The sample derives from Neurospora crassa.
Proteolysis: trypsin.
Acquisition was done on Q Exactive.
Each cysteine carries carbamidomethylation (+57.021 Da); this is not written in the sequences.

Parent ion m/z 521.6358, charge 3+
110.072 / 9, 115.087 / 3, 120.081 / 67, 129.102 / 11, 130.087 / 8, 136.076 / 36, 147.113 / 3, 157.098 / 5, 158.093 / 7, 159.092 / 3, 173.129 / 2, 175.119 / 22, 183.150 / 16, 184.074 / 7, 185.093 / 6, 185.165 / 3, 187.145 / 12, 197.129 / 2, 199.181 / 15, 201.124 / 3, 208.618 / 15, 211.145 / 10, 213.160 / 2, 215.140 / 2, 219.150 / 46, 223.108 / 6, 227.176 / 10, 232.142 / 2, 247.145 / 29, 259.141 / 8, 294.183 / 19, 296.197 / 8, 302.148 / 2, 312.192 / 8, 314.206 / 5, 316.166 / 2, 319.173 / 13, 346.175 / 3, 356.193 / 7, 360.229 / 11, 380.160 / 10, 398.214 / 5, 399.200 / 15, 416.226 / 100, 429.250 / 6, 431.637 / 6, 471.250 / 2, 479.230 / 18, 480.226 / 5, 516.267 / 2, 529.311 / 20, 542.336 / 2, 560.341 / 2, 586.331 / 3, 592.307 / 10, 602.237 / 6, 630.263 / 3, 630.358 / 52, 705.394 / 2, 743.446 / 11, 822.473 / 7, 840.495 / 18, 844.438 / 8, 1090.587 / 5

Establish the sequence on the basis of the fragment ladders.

The precursor ion at m/z 521.6358 carries charge 3+, so its neutral mass is 1561.886 Da.

Beginning at water plus a proton (19.018), read the y ions from the C-terminus:
y1 175.119: +156.101 = R
y2 232.142: +57.023 = G
y3 319.173: +87.031 = S
y4 416.226: +97.053 = P
y5 529.311: +113.085 = L/I
y6 630.358: +101.047 = T
y7 743.446: +113.088 = L/I
y8 840.495: +97.049 = P
y10 1090.587: +250.092 = a gap, perhaps S + Y
Last y -> MH+ (whole peptide): 472.31 = a gap (residues unknown)

Starting from a proton (1.007), the b series reads from the N-terminus:
b2 247.145: +246.138 = a gap, perhaps F + V
b3 360.229: +113.084 = L/I
b5 560.341: +200.112 = a gap, perhaps L/I + S, or T + V

From b 360.229, y 1090.587 and the neutral mass: 113.08 = L/I
From b 560.341, y 1090.587 and the neutral mass: 87.03 = S
From b 560.341, y 840.495 and the neutral mass: 163.06 = Y

That gives [246.138]LLSYPLTLPSGR; these steps do not settle the rest. Each L may be isoleucine.

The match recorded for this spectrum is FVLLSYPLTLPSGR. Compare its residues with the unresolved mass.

246.138 Da is FV, whose residues add up to 246.137.
Peptide mass: 1561.887 Da (calculated).

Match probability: 99%
Ions assigned: 175.119 [y1], 232.142 [y2], 319.173 [y3], 416.226 [y4], 208.618 [y4^2], 529.311 [y5], 630.358 [y6], 743.446 [y7], 840.495 [y8], 1090.587 [y10], 247.145 [b2], 360.229 [b3], 560.341 [b5], 158.093 [y1-NH3], 302.148 [y3-NH3], 398.214 [y4-H2O], 399.200 [y4-NH3], 542.336 [b5-H2O], 705.394 [b6-H2O], 219.150 [a2], 157.098 [int PS-CO], 173.129 [int LS-CO], 183.150 [int PL-CO], 185.093 [int PS], 185.165 [int VL-CO], 187.145 [int LT-CO], 197.129 [int LT-H2O], 199.181 [int LL-CO], 201.124 [int LS], 211.145 [int PL], 213.160 [int VL], 215.140 [int LT], 227.176 [int LL], 294.183 [int PLT-H2O], 296.197 [int LLS-H2O], 312.192 [int PLT], 314.206 [int LLS], 120.081 [imm. F], 136.076 [imm. Y]